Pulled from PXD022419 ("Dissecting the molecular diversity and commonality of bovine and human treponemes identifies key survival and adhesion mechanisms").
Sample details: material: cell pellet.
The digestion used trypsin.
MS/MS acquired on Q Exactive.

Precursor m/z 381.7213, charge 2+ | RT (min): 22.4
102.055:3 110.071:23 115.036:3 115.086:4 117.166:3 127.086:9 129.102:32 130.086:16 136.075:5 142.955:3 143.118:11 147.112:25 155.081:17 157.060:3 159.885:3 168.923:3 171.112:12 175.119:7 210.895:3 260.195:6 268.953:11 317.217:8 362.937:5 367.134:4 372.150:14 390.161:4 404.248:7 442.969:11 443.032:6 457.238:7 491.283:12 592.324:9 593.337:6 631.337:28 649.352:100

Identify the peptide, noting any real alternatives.
IGTSSGIK
Est. probability: 99%

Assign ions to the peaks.
649.352 y7
129.102 y1-H2O
631.337 y7-H2O
147.112 y1
130.086 y1-NH3
491.283 y5
171.112 b2
143.118 a2
592.324 y6
317.217 y3
404.248 y4
260.195 y2